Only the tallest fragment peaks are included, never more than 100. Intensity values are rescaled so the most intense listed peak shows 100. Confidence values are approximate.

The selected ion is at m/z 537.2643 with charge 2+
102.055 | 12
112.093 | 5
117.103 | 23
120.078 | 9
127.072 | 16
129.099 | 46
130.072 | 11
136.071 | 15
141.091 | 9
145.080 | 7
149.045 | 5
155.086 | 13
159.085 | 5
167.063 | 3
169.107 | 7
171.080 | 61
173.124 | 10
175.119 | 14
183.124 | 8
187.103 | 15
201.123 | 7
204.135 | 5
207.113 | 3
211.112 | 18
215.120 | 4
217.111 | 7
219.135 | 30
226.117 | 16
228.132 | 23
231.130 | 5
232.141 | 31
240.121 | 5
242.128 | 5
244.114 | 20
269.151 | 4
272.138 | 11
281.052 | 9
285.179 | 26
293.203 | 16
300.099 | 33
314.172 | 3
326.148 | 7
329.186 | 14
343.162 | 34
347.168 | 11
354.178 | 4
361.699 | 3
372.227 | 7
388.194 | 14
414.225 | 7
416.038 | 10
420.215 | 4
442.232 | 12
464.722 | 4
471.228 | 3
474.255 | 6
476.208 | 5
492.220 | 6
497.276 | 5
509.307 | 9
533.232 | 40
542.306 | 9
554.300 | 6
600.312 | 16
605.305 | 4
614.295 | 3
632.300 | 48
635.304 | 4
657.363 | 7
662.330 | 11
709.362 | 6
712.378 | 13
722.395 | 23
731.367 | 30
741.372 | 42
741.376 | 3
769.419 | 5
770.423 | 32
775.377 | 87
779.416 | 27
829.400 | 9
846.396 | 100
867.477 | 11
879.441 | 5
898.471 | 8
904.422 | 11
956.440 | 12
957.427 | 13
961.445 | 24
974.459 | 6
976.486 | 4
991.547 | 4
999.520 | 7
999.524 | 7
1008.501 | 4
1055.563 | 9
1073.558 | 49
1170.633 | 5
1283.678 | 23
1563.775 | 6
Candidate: VQDVVGEN(deam)GR 99%
Mods: deamidation on N8
Molecular formula: C43H72N14O18
Intensity explained: 27%
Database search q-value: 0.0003
Order taken from the database: none
Interpreted peaks:
mz,ion
846.396,y8
632.300,y6
533.232,y5
343.162,b3
232.141,y2
731.367,y7
228.132,b2
175.119,y1
957.427,y9-NH3
102.055,imm(E)
956.440,y9-H2O
442.232,b4
347.168,y3
974.459,y9
476.208,y4
314.172,internal-DVV
614.295,y6-H2O

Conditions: The peptides come from proteins digested with trypsin.